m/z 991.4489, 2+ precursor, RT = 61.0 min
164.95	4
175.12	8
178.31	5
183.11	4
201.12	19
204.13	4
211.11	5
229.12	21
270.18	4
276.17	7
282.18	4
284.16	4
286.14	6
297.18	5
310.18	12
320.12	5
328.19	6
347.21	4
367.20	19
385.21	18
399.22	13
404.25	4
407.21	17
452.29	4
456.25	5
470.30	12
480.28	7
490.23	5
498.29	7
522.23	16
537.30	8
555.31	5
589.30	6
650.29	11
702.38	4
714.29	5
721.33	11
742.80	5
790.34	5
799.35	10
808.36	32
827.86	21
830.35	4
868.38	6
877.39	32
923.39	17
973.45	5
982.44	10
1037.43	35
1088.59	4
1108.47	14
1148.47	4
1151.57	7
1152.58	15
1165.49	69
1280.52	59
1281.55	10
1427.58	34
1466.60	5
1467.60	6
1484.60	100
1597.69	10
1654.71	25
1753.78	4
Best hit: EVVGLGFDGANDSAQDMTR
Probability: 0.99
Modifications: none
Elemental formula: C81H128N24O32S
Bonds covered: 17 of 18
Measured neutral mass: 1980.883 Da
Matched peaks:
164.95	4 [unassigned]
175.12	8 [y1]
178.31	5 [unassigned]
183.11	4 [unassigned]
201.12	19 [a2]
204.13	4 [unassigned]
211.11	5 [b2-H2O]
229.12	21 [b2]
270.18	4 [int. VGL]
276.17	7 [y2]
282.18	4 [unassigned]
284.16	4 [unassigned]
286.14	6 [unassigned]
297.18	5 [unassigned]
310.18	12 [b3-H2O]
320.12	5 [int. GFD]
328.19	6 [b3]
347.21	4 [unassigned]
367.20	19 [b4-H2O]
385.21	18 [b4]
399.22	13 [unassigned]
404.25	4 [unassigned]
407.21	17 [y3]
452.29	4 [unassigned]
456.25	5 [unassigned]
470.30	12 [a5]
480.28	7 [b5-H2O]
490.23	5 [unassigned]
498.29	7 [b5]
522.23	16 [y4]
537.30	8 [b6-H2O]
555.31	5 [b6]
589.30	6 [unassigned]
650.29	11 [y5]
702.38	4 [b7]
714.29	5 [y13^2+]
721.33	11 [y6]
742.80	5 [y14^2+]
790.34	5 [y7-H2O]
799.35	10 [y15^2+]
808.36	32 [y7]
827.86	21 [y16^2+]
830.35	4 [unassigned]
868.38	6 [y17-H2O^2+]
877.39	32 [y17^2+]
923.39	17 [y8]
973.45	5 [unassigned]
982.44	10 [precursor-H2O^2+]
1037.43	35 [y9]
1088.59	4 [unassigned]
1108.47	14 [y10]
1148.47	4 [y11-NH3]
1151.57	7 [unassigned]
1152.58	15 [unassigned]
1165.49	69 [y11]
1280.52	59 [y12]
1281.55	10 [unassigned]
1427.58	34 [y13]
1466.60	5 [y14-H2O]
1467.60	6 [y14-H2O isotope]
1484.60	100 [y14]
1597.69	10 [y15]
1654.71	25 [y16]
1753.78	4 [y17]

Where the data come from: Species listed for the study: Yarrowia lipolytica and Rhodotorula toruloides. The sample: strain: IFO0880; material: cells; method: label-free data-dependent acquisition, Orbitrap Fusion Lumos. Peptides were produced with trypsin as the protease. Fragmented by HCD.